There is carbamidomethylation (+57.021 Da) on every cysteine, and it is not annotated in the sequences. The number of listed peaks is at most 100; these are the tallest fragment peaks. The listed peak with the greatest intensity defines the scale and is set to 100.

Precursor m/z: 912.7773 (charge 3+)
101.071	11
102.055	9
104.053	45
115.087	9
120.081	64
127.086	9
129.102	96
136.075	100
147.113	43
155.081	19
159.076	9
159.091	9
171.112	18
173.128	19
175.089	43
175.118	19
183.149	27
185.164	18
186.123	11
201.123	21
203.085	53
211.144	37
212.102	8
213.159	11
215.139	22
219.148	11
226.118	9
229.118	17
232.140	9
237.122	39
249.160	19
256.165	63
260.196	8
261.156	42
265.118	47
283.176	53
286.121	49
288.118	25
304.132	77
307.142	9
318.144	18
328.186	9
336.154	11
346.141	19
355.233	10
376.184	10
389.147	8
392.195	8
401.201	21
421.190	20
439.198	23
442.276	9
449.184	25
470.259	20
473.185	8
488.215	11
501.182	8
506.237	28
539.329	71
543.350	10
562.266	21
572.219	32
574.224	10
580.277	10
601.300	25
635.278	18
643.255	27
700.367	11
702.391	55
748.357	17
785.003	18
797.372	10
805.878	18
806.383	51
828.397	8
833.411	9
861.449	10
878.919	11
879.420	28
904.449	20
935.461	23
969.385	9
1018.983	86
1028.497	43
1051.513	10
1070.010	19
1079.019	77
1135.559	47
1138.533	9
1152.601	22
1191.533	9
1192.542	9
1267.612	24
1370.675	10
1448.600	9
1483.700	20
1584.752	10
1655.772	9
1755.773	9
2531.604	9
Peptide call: MATYLTGELTATSEDYKLLENMNK
How sure: confident, 99%
Molecular formula: C118H190N28O42S2
Calculated monoisotopic mass: 2735.3034 Da
Precursor mass error: +2.4 ppm
Intensity explained: 46%
Source protein: Biogenesis of lysosome-related organelles complex 1 subunit 2 (BLOC1S2, Q6QNY1)
Location: 48-71
Species: Homo sapiens
Residues whose order the peaks leave open: M1-A2, G7-E8, S13-E14, Y16-K17
Peak labels: Imm-Y 136.08 | y1-H2O 129.10 | b3 304.13 | y19²⁺ 1079.02 | b2 203.09 | b3-H2O 286.12 | y20²⁺ 1135.56 | Imm-M 104.05 | a2 175.09 | y1 147.11 | y18²⁺ 1028.50 | y2 261.16 | y4 506.24 | b4-H2O 449.18 | int TGE 288.12 | y10 1267.61 | y16²⁺ 935.46 | y9 1152.60 | int LTGE 401.20 | b5-H2O 562.27 | int LLEN 470.26 | y12 1483.70 | y19-H2O²⁺ 1070.01 | y5²⁺ 318.14 | y5 635.28 | y6 748.36 | int LENM 488.22 | int ATY 336.15 | y15²⁺ 878.92 | b19²⁺ 1051.51 | y13 1584.75 | b5 580.28 | y7 861.45 | Imm-E 102.06 | y14 1655.77 | y3 392.20 | y14²⁺ 828.40

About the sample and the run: The sample is from Homo sapiens. The sample: method: strong cation exchange fractionation; extract: strong cation exchange peptide fraction; fraction: SCX fraction 5. The digesting enzyme was trypsin. The technique used to fragment the peptides was HCD.